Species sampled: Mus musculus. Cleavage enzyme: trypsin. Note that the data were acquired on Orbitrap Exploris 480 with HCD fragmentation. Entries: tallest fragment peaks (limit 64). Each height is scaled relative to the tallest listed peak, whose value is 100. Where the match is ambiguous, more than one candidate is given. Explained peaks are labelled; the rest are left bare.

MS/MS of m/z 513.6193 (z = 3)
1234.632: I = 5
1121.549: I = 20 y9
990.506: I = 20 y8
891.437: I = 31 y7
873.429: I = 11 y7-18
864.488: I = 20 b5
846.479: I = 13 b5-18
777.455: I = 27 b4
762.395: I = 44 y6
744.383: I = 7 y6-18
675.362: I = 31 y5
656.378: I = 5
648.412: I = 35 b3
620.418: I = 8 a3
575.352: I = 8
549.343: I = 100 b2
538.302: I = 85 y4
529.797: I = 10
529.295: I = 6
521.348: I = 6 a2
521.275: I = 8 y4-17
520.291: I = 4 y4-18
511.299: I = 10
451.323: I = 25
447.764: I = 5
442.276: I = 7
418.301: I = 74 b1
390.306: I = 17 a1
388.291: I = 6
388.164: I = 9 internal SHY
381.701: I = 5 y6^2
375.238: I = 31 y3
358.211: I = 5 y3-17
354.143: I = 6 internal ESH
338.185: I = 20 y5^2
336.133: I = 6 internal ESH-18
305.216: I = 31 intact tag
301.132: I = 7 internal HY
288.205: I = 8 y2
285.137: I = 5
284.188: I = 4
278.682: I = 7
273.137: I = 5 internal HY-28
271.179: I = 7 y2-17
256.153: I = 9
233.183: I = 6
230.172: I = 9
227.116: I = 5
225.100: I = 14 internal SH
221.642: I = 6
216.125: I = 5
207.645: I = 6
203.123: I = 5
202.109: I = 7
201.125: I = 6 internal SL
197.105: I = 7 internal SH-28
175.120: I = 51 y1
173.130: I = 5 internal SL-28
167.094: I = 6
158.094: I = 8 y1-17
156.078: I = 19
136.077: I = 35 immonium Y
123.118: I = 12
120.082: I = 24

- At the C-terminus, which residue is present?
  The residue is arginine (R).

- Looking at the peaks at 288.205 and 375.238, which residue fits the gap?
  The separation is 87.033, consistent with serine (S) at residue mass 87.032.

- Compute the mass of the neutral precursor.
  The m/z less the proton mass (1.00728), all multiplied by 3, is 1537.836 Da.

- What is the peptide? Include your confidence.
  [TMTpro]-LMVESHYSLR 99%

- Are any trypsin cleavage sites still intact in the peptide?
  Zero missed sites.

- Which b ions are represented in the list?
  b1, b2, b3, b4 and b5.

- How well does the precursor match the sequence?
  Theoretical m/z 513.6155; mass error +7.4 ppm.

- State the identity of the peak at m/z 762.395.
  m/z 762.395 is due to y6, that is, the last 6 residues (SHYSLR), charge 1+.